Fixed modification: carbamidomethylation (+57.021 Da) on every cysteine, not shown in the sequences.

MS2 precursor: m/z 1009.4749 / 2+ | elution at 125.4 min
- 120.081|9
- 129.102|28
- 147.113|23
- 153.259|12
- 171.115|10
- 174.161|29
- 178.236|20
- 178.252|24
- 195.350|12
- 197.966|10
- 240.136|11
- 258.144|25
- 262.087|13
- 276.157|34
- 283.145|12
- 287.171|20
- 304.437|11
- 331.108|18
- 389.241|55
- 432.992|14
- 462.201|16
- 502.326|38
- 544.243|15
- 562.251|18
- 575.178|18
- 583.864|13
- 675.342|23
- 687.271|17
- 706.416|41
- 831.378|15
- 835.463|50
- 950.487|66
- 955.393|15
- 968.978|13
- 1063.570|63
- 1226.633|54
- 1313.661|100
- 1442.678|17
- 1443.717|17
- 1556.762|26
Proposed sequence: LGGSM[+15.9949]NESYLDEGFLLEK
Estimated confidence: 0.99
Alternatives: none found
Calculated monoisotopic mass: 2016.9350 Da
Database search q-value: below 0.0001
Protein match: T-complex protein 1 subunit beta (cct-2, P47207)
Position in protein: 199-216
Organism: Caenorhabditis elegans
Measured neutral mass: 2016.935 Da
Order not fixed by the main ion series: L1-G2, G3-M5, N6-E7, G13-F14
Interpreted peaks: y1 (147.113), y2 (276.157), y3 (389.241), y4 (502.326), y6 (706.416), y7 (835.463), y8 (950.487), y9 (1063.570), y10 (1226.633), y11 (1313.661), y13 (1556.762), b2 (171.115), b5 (462.201), b9 (955.393), y1-H2O (129.102), y2-H2O (258.144), b7-H2O (687.271), internal M[+15.9949]N (262.087), imm(F) (120.081)

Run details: organism=Caenorhabditis elegans. Experimental condition: material: whole body; genotype: wild type; treatment: Escherichia coli OP50 (control); time: 12 h post L4 (young adult); medium: peptone-free medium plates. The enzyme used for digestion was trypsin. The peptide ions were fragmented by HCD; the mass spectrometer was Orbitrap Fusion Lumos.